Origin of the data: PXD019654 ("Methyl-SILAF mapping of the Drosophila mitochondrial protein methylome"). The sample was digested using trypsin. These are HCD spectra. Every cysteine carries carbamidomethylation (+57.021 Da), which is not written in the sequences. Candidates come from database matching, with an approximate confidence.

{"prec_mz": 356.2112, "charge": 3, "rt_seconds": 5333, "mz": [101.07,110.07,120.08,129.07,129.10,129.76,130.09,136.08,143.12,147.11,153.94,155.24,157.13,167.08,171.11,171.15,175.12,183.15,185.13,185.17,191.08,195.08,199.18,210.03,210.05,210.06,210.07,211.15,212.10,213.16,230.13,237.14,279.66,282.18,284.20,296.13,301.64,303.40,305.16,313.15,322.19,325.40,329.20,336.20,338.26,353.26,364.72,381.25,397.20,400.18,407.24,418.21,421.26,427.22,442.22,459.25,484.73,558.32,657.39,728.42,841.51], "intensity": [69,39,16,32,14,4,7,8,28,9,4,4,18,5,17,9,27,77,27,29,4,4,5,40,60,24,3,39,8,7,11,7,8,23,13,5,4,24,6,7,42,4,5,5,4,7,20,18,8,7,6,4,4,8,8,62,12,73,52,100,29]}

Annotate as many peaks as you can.
a2: 101.07
imm. H: 110.07
imm. F: 120.08
b2: 129.07
internal AV-CO: 143.12
internal LA-CO: 157.13
internal AV: 171.11
y1: 175.12
internal PL-CO: 183.15
internal LA: 185.13
internal PL: 211.15
y3²⁺: 230.13
internal VH: 237.14
y4²⁺: 279.66
internal APL: 282.18
internal LAV: 284.20
y2-NH3: 305.16
y2: 322.19
y5²⁺: 329.20
internal VVH: 336.20
y6²⁺: 364.72
internal PLAV: 381.25
internal AVVH: 407.24
y7²⁺: 421.26
y3-NH3: 442.22
y3: 459.25
y4: 558.32
y5: 657.39
y6: 728.42
y7: 841.51

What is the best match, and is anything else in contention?
GAPLAVVHFR (confidence 99%)

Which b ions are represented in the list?
b2.

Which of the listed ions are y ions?
y1, y2, y3, y4, y5, y6 and y7.